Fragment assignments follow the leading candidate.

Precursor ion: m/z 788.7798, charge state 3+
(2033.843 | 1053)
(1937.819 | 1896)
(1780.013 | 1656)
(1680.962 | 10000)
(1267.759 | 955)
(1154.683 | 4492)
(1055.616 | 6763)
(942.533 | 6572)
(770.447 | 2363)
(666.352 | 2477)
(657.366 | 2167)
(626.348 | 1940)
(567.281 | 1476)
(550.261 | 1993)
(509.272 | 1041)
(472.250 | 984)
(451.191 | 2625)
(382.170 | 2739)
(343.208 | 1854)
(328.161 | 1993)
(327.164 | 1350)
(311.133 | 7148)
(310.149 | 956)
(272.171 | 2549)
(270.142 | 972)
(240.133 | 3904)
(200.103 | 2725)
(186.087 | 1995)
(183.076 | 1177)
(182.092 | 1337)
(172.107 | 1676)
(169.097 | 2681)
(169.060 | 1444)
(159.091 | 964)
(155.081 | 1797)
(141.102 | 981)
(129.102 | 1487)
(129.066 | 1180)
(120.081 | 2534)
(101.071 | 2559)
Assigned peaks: [(272.171, "y_2 +PR"), (343.208, "y_3 +A"), (172.107, "y_3++"), (472.250, "y_4 +E"), (657.366, "y_5 +K[+57.0215]"), (770.447, "y_6 +L"), (942.533, "y_8 +TA"), (1055.616, "y_9 +I"), (1154.683, "y_10 +V"), (1267.759, "y_11 +L"), (1680.962, "y_16"), (1780.013, "y_17 +V"), (200.103, "b_2 +QA"), (328.161, "b_3 +Q"), (182.092, "b_2-H2O"), (183.076, "b_2-NH3"), (310.149, "b_3-H2O"), (311.133, "b_3-NH3"), (382.170, "b_4-NH3"), (567.281, "b_6-H2O"), (666.352, "b_7-H2O"), (101.071, "a_1"), (141.102, "int. PA-CO"), (169.097, "int. PA"), (240.133, "int. PAA"), (327.164, "int. PAAS")]
Peptide: QAQASVVPAASSLVITALK[+57.0215]EAPR [0.90]
Molecular formula: C103H178N30O33
Monoisotopic mass: 2363.3173 Da
Intensity explained: 77%

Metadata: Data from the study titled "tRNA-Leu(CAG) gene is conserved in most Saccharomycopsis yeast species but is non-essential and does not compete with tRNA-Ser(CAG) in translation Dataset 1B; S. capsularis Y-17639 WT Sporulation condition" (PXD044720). Sample origin: Saccharomycopsis capsularis. Sample details: strain: Y-17639; genotype: wild type; material: cells; medium: YM agar; time: 24 days; condition: sporulation. Protein cleavage by trypsin. Instrument | Q Exactive. Multiply charged fragments may be listed at their singly charged m/z, since the data were charge-deconvoluted.